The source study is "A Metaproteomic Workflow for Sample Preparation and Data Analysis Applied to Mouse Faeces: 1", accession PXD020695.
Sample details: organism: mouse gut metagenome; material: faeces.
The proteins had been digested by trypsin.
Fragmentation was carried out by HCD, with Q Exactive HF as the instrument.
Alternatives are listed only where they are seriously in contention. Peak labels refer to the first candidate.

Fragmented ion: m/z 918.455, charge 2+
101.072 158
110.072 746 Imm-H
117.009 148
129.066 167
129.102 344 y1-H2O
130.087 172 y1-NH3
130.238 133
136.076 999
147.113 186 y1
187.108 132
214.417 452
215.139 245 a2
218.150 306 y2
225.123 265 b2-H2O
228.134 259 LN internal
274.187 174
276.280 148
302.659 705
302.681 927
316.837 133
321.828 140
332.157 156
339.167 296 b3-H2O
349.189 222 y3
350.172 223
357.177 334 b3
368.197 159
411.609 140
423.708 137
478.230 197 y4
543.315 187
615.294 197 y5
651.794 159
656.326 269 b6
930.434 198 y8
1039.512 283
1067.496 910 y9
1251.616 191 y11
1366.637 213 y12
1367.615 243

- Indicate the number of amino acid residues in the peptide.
  Length: 16 residues.

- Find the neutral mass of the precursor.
  1834.895 Da. Working: subtract the proton mass 1.00728 from the m/z, then multiply by 2.

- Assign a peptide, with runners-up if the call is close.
    ELNLDAIHDTVHEMAK	99%

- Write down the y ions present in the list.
  y1, y2, y3, y4, y5, y8, y9, y11 and y12.

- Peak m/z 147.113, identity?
  The m/z 147.113 peak is y1, meaning the last residue (K), charge 1+.

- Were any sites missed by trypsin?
  No.

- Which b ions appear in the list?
  b3 and b6.